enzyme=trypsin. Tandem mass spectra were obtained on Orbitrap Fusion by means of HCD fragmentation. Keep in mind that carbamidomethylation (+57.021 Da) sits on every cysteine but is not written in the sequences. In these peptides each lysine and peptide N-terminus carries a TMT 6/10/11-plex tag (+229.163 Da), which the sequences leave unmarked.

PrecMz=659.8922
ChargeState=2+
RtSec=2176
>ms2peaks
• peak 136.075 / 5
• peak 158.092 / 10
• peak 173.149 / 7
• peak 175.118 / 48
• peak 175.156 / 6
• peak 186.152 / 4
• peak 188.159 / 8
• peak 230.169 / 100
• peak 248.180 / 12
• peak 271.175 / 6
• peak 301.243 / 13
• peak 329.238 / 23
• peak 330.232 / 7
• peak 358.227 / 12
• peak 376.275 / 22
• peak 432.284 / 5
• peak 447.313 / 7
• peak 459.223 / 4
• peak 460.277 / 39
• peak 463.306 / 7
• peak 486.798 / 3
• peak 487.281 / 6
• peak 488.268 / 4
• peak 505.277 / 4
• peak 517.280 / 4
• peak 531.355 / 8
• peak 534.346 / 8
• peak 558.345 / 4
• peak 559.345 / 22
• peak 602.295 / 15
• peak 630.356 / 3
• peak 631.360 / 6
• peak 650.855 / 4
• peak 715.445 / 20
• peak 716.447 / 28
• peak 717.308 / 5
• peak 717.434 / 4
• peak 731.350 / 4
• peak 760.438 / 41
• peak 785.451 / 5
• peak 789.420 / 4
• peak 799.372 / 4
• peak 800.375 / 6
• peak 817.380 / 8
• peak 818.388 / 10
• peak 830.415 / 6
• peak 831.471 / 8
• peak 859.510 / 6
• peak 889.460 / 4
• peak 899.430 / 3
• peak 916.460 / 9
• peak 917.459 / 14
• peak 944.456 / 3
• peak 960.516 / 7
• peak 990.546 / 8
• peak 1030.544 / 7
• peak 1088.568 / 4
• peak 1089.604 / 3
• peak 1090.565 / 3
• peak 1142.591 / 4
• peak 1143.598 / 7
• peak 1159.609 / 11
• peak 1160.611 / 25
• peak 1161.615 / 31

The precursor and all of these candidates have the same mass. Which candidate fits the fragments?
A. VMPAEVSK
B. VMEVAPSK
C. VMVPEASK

Which one? C, VMVPEASK. How many b and y ions match? 6 for A, 6 for B and 9 for C.

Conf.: 0.99
Ion assignments:
  230.169 intact tag
  301.243 a1
  329.238 b1
  376.275 y1
  432.284 a2
  460.277 b2
  463.306 y2
  531.355 a3
  534.346 y3
  559.345 b3
  760.438 y5
  859.510 y6
  990.546 y7